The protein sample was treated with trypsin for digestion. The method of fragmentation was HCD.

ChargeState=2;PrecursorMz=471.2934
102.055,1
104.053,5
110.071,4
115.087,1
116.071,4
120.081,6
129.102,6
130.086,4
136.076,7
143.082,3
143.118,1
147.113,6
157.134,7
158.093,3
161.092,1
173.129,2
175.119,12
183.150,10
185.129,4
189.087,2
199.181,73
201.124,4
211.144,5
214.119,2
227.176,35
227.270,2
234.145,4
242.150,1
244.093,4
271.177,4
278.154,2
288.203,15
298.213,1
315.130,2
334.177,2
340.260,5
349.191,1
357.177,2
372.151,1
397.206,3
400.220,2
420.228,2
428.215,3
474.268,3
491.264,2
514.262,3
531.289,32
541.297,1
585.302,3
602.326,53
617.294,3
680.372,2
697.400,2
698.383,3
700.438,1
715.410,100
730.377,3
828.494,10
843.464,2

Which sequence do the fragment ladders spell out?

Given a precursor m/z of 471.2934 and a charge of 2+, the neutral mass equals 940.572 Da.

y series, reading in from the C-terminus, initial value water plus a proton (19.018):
y1 175.119: +156.101 = R
y2 288.203: +113.084 = L/I
y ion 474.268: +186.065 = a gap (could be W, or A + D, or E + G, in either order)
y ion 531.289: +57.021 = G
y ion 602.326: +71.037 = A
y ion 715.410: +113.084 = L/I
y ion 828.494: +113.084 = L/I
The last y ion falls 113.09 short of MH+, which corresponds to L/I

b series, reading in from the N-terminus, initial value a proton (1.007):
b2 227.176: +226.169 = a mass that would fit L/I + L/I
b3 340.260: +113.084 = L/I

The steps fix LLLAG{186.065}LR, where a mass stands for residues that they leave open. Each L may be isoleucine.

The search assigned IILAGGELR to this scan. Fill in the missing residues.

186.065 Da is GE, whose residues add up to 186.064.
Peptide mass: 940.571 Da (calculated).

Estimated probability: 0.99
What each peak is: 102.055 is E immonium, 157.134 is internal LA-CO, 158.093 is y1-NH3+, 175.119 is y1+, 185.129 is internal LA, 199.181 is a2+, 227.176 is b2+, 242.150 is internal LAG, 244.093 is internal GGE, 271.177 is y2-NH3+, 288.203 is y2+, 298.213 is internal ILA, 315.130 is internal AGGE, 340.260 is b3+, 357.177 is internal GGEL, 400.220 is y3-NH3+, 474.268 is y4+, 514.262 is y5-NH3+, 531.289 is y5+, 585.302 is y6-NH3+, 602.326 is y6+, 697.400 is y7-H2O+, 698.383 is y7-NH3+, 715.410 is y7+, 828.494 is y8+